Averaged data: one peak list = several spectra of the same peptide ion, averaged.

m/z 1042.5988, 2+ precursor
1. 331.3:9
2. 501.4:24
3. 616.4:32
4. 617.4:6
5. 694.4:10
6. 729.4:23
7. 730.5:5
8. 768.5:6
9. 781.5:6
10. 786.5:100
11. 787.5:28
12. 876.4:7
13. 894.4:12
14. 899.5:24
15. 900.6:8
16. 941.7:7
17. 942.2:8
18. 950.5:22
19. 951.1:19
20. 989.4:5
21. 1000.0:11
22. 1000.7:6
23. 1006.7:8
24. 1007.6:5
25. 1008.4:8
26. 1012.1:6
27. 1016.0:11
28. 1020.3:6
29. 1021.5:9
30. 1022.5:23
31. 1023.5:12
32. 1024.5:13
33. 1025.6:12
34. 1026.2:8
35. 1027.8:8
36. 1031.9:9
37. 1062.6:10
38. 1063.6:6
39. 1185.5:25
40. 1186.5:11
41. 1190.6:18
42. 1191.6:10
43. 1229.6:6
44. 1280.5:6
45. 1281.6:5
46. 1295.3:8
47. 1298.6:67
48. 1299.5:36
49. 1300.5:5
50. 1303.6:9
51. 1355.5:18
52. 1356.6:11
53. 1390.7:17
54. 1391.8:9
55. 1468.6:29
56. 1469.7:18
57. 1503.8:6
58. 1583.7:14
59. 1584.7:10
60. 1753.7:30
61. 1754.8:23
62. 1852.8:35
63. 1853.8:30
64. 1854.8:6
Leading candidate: ALPLWLSLQYLGLDGIVGR
Estimated probability: 99%
Mods: none | Elemental formula: C99H158N24O25 | Matched intensity: 81% | Residues the ladder does not order: A1-L2, P3-W5, G15-I16, G18-R19
Peak assignments:
1. 331.3:9 y3
2. 501.4:24 y5
3. 616.4:32 y6
4. 617.4:6 y6 isotope
5. 694.4:10 b6
6. 729.4:23 y7
7. 730.5:5 y7 isotope
8. 768.5:6 y8-H2O
9. 781.5:6 b7
10. 786.5:100 y8
11. 787.5:28 y8 isotope
12. 876.4:7 b8-H2O
13. 894.4:12 b8
14. 899.5:24 y9
15. 900.6:8 y9 isotope
16. 941.7:7 ?
17. 942.2:8 ?
18. 950.5:22 y17 2+
19. 951.1:19 ?
20. 989.4:5 ?
21. 1000.0:11 ?
22. 1000.7:6 ?
23. 1006.7:8 ?
24. 1007.6:5 ?
25. 1008.4:8 ?
26. 1012.1:6 ?
27. 1016.0:11 ?
28. 1020.3:6 ?
29. 1021.5:9 ?
30. 1022.5:23 b9
31. 1023.5:12 b9 isotope
32. 1024.5:13 ?
33. 1025.6:12 ?
34. 1026.2:8 ?
35. 1027.8:8 ?
36. 1031.9:9 ?
37. 1062.6:10 y10
38. 1063.6:6 y10 isotope
39. 1185.5:25 b10
40. 1186.5:11 b10 isotope
41. 1190.6:18 y11
42. 1191.6:10 y11 isotope
43. 1229.6:6 ?
44. 1280.5:6 b11-H2O
45. 1281.6:5 ?
46. 1295.3:8 ?
47. 1298.6:67 b11
48. 1299.5:36 b11 isotope
49. 1300.5:5 ?
50. 1303.6:9 y12
51. 1355.5:18 b12
52. 1356.6:11 b12 isotope
53. 1390.7:17 y13
54. 1391.8:9 y13 isotope
55. 1468.6:29 b13
56. 1469.7:18 b13 isotope
57. 1503.8:6 y14
58. 1583.7:14 b14
59. 1584.7:10 b14 isotope
60. 1753.7:30 b16
61. 1754.8:23 b16 isotope
62. 1852.8:35 b17
63. 1853.8:30 b17 isotope
64. 1854.8:6 ?

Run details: The sample comes from Rattus norvegicus. Precursor fragmentation: CID. Fragments were measured at unit resolution, so match them within 0.5 m/z.